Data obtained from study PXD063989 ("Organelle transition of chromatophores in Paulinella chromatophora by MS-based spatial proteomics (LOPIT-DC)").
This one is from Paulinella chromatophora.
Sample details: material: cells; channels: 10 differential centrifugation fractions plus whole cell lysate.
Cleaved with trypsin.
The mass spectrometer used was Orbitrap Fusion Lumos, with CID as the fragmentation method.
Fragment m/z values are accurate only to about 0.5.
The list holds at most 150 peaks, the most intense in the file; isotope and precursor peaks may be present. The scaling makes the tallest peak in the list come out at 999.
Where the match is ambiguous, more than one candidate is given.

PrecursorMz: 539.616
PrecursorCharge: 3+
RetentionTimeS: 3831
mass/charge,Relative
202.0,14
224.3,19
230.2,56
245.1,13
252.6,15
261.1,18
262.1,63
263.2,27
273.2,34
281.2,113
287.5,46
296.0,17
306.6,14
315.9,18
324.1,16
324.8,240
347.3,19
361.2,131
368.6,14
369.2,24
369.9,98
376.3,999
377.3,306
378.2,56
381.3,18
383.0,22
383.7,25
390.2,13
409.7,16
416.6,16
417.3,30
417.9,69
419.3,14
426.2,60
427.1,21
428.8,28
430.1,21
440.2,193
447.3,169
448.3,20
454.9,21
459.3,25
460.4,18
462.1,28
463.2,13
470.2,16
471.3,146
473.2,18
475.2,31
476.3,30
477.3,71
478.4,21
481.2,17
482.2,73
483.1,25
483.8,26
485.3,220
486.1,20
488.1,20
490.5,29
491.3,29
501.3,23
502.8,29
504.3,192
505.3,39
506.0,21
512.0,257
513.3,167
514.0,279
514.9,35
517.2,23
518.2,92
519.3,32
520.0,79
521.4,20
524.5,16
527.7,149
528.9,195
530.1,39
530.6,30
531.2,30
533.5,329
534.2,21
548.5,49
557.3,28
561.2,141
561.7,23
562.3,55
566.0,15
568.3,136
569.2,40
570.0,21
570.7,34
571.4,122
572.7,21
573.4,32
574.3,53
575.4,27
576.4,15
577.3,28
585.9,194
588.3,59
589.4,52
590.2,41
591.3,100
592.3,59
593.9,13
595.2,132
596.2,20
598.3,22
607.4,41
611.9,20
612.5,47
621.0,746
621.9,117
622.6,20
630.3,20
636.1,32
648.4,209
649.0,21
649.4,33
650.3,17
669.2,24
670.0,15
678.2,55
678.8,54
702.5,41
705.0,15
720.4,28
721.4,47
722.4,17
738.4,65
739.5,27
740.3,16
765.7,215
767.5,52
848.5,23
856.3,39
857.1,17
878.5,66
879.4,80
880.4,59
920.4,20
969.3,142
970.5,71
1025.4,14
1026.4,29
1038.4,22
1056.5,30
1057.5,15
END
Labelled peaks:
m/z 376.3: y1 +K[TMT6plex]
m/z 447.3: y2 +A
m/z 504.3: y3 +G
m/z 561.2: y4 +G
m/z 281.2: y4^2
m/z 648.4: y5 +S
m/z 324.8: y5^2
m/z 512.0: y9^2
m/z 568.3: y10^2 +I
m/z 262.1: b2 +NF
m/z 482.2: b4 +GY
m/z 595.2: b5 +I
m/z 856.3: b8 +GM[Oxidation]G
m/z 969.3: b9 +I
m/z 485.3: b9^2
m/z 1056.5: b10 +S
m/z 528.9: b10^2
m/z 585.9: b12^2 +GG
m/z 621.0: b13^2 +A
m/z 533.5: p-H2O^3
m/z 377.3: y1 isotope
m/z 448.3: y2 isotope
m/z 483.1: b4 isotope
m/z 505.3: y3 isotope
m/z 596.2: b5 isotope
m/z 970.5: b9 isotope
m/z 1057.5: b10 isotope
Matches:
1. NFGYIGM[Oxidation]GISGGAK[TMT6plex], high, 99%
Modifications: oxidation on M7 and a TMT 6/10/11-plex tag on K14
Theoretical neutral mass: 1615.8231 Da
Backbone bonds with an ion: 9 of 13
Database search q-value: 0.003
Source protein: 6-phosphogluconate dehydrogenase, decarboxylating (gnd, B1X451)
Protein positions: 120-133
Precursor neutral mass: 1615.826 Da
Residues the ladder does not order: N1-F2, G3-Y4, G6-G8